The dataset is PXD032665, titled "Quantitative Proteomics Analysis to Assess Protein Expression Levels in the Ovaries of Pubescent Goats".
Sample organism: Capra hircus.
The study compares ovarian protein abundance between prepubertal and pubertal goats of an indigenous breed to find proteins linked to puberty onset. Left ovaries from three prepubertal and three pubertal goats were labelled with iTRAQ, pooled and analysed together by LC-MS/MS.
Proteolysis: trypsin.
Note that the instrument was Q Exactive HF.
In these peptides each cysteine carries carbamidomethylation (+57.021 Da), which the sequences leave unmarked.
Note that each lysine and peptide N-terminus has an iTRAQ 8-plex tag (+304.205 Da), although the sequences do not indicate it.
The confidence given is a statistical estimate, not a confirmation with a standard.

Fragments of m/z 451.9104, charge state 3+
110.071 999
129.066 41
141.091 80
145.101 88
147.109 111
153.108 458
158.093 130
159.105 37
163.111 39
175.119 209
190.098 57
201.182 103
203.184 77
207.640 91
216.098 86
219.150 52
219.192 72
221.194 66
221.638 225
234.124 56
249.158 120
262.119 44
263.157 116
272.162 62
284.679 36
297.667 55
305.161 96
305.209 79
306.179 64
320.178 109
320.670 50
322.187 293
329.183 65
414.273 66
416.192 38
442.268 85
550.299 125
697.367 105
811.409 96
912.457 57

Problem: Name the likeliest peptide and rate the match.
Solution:
#1 HTNFVEFR (firm)

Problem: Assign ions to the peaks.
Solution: Imm-H (110.071) | y1-NH3 (158.093) | y1 (175.119) | TN internal (216.098) | b1++ (221.638) | NF-CO internal (234.124) | NF internal (262.119) | b2-H2O++ (263.157) | b2++ (272.162) | y2-NH3 (305.161) | b3-H2O++ (320.178) | b3-NH3++ (320.670) | y2 (322.187) | b3++ (329.183) | a1 (414.273) | b1 (442.268) | y4 (550.299) | y5 (697.367) | y6 (811.409) | y7 (912.457)

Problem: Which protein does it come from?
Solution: AP-2 complex subunit sigma (A0A8C2RDK5), residues 136 to 143 (not unique: other genes encoding it, 6).

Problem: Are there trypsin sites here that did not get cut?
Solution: None present.

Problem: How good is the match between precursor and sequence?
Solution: The calculated m/z comes out at 451.9121, for an error of -3.7 ppm.

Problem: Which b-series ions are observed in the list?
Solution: b1, b2 and b3.